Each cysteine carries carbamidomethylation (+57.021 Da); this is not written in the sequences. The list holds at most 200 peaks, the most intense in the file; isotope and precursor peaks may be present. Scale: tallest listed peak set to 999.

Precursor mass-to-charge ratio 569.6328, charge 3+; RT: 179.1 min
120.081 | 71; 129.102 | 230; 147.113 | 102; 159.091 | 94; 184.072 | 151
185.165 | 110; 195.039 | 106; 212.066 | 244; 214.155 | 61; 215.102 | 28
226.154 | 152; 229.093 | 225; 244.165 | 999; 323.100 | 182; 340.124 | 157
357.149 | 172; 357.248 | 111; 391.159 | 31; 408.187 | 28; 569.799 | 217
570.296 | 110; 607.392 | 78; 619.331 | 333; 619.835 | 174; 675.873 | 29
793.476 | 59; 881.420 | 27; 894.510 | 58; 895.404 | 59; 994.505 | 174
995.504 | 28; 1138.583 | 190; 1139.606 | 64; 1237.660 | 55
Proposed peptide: NNQIVDETWHLLPK [85%] or NNQLVDETWHLLPK [15%]
Mods: none; Molecular formula: C77H119N21O23; Share of listed intensity explained: 71%; Bonds covered: 10 of 13; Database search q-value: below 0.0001; Source protein: DUF934 domain-containing protein (PP_2370, Q88KC0); Location: 7-20; Protein's organism: Pseudomonas putida; Measured neutral mass: 1705.877 Da
Fragment matches, taking the likeliest candidate:
- y1-H2O, 129.102
- y1, 147.113
- imm. W, 159.091
- b2-NH3, 212.066
- int. VD, 215.102
- y2-H2O, 226.154
- b2, 229.093
- y2, 244.165
- b3-NH3, 340.124
- b3, 357.149
- y3, 357.248
- y5, 607.392
- y10^2, 619.331
- y10^2 M+1, 619.835
- y11^2, 675.873
- y6, 793.476
- y7, 894.510
- y9, 1138.583
- y10, 1237.660

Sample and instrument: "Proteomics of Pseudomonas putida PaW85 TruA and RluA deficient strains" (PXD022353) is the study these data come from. The sample was taken from Pseudomonas putida KT2440. Sample details: strain: PaW85 (KT2440 isogenic); material: whole cells; genotype: rluA deletion; medium: M9 glucose + casamino acids; time: mid-log phase. Digestion: trypsin. The measurements were made on LTQ Orbitrap XL.